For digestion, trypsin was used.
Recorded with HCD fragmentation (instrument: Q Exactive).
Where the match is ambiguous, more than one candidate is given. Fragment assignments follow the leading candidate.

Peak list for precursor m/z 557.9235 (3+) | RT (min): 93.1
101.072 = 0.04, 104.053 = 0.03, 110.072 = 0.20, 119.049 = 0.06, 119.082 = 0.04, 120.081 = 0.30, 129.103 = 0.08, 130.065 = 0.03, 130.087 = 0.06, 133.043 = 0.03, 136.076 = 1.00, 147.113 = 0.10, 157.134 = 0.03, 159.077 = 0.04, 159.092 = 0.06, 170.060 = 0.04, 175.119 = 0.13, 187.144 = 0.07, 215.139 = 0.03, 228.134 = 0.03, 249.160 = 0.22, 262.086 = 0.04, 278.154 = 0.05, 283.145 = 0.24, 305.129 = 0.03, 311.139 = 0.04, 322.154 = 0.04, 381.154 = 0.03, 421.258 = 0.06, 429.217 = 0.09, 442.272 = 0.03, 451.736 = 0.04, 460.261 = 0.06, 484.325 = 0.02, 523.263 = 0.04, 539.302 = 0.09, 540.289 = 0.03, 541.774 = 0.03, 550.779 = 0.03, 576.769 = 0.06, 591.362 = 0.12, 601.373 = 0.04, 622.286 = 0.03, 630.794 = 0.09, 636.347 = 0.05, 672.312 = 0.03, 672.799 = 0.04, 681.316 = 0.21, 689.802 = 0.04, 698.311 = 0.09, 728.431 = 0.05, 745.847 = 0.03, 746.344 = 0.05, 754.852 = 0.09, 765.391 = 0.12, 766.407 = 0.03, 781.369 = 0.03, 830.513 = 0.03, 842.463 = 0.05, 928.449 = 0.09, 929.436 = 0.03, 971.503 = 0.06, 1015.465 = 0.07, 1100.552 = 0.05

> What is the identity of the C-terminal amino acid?
That is arginine (R).

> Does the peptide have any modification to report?
Yes, the peptide is modified: carbamidomethylation on C4.

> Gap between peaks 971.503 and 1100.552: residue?
The gap equals 129.049 and corresponds to glutamate (E), which has a residue mass of 129.043.

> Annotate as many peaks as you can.
175.119: y1 +R, 421.258: y3 +FV, 591.362: y5 +GI, 842.463: y7 +NH, 971.503: y8 +E, 1100.552: y9 +E, 550.779: y9++, 630.794: y10++ +C[+57.0215], 681.316: y11++ +T, 754.852: y12++ +F, 311.139: b2 +YF, 541.774: y9-H2O++, 622.286: y10-NH3++, 672.312: y11-H2O++, 672.799: y11-NH3++, 745.847: y12-H2O++, 746.344: y12-NH3++, 283.145: a2, 262.086: TC[+57.0215] internal, 381.154: ENH internal, 110.072: immonium H, 120.081: immonium F, 133.043: immonium C(cam), 136.076: immonium Y

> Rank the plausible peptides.
1. YFTC[+57.0215]EENHGIFVR (prob. 0.99)

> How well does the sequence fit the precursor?
Calculated m/z: 557.9243; error: -1.5 ppm.

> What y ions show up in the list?
y1, y3, y5, y7, y8, y9, y10, y11 and y12.

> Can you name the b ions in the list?
b2.